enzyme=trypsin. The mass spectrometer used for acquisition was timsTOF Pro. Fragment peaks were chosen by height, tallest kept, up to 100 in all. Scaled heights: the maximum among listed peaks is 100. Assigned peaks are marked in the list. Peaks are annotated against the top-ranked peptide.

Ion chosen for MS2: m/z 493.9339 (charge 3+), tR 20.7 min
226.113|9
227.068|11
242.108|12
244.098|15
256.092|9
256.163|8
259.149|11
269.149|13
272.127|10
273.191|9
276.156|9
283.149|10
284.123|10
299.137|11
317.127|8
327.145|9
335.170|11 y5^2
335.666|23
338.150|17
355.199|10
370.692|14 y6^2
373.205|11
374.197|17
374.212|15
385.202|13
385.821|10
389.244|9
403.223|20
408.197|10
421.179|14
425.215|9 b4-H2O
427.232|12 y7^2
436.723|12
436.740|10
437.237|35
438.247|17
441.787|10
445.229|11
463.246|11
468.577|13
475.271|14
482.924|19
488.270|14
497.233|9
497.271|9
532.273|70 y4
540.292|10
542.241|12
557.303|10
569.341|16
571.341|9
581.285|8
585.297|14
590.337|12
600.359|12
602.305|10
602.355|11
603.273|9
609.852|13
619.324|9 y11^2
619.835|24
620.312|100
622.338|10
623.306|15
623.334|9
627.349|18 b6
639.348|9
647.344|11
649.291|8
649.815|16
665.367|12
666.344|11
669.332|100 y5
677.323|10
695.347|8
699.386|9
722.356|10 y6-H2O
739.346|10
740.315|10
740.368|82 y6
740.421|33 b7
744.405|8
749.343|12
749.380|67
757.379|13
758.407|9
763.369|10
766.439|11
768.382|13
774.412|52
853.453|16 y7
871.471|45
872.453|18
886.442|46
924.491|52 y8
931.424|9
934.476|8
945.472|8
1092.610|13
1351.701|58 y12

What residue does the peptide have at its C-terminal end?
R, arginine.

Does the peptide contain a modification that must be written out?
Nope.

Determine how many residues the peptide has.
Its length is 13 residues.

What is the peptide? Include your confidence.
KNEALAIAHEEVR (confident, 99%)

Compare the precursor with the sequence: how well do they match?
Against the calculated m/z of 493.9353, the error is -2.9 ppm.

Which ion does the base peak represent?
For m/z 669.332, the assignment is y5: the last 5 residues (HEEVR), charge 1+.